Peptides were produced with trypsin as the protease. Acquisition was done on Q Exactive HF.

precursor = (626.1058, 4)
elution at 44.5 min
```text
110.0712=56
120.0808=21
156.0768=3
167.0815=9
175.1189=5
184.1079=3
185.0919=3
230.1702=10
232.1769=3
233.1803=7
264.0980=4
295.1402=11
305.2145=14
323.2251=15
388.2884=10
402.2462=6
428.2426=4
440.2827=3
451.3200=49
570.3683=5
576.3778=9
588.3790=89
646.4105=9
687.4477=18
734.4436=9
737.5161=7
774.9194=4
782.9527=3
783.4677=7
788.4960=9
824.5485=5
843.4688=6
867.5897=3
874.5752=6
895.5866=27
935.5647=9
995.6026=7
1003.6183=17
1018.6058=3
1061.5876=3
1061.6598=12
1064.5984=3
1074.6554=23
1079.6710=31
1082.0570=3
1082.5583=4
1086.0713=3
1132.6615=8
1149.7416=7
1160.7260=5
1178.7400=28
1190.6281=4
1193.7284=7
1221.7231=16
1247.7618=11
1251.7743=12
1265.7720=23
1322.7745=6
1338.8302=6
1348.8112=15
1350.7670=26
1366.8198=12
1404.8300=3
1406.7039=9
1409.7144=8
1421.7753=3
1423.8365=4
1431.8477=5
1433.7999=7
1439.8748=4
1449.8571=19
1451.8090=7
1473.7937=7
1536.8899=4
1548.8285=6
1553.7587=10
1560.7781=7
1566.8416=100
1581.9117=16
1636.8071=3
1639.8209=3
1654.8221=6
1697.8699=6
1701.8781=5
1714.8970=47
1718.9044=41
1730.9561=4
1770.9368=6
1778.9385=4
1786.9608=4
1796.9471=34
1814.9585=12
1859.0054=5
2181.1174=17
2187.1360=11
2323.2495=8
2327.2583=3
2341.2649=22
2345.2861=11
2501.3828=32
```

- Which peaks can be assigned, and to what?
  451.3200 [y1+] | 588.3790 [y2+] | 687.4477 [y3+] | 788.4960 [y4+] | 935.5647 [y5+] | 737.5161 [b1+] | 874.5752 [b2+] | 1003.6183 [b3+] | 1074.6554 [b4+] | 1221.7231 [b5+] | 1350.7670 [b6+] | 1451.8090 [b7+] | 1566.8416 [b8+] | 1814.9585 [b10+] | 570.3683 [y2-H2O+] | 1433.7999 [b7-H2O+] | 1548.8285 [b8-H2O+] | 774.9194 [b8-H2O++] | 1796.9471 [b10-H2O+] | 1193.7284 [a5+] | 1322.7745 [a6+] | 1786.9608 [a10+] | 2501.3828 [prec+] | 110.0712 [H immonium] | 120.0808 [F immonium] | 305.2145 [whole tag]

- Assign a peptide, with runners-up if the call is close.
  #1 (+304.21)-K(+304.21)HEAFETDFTVHK(+304.21) (prob. 0.99)

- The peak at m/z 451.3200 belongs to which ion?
  m/z 451.3200 corresponds to y1+, i.e. the last residue (K), charge 1+.

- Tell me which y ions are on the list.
  y1, y2, y3, y4 and y5.

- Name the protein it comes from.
  Spectrin alpha chain, non-erythrocytic 1 (Sptan1, P16086), residues 1911 to 1923; it is shared, with other genes numbering 3.

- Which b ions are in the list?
  b1, b2, b3, b4, b5, b6, b7, b8 and b10.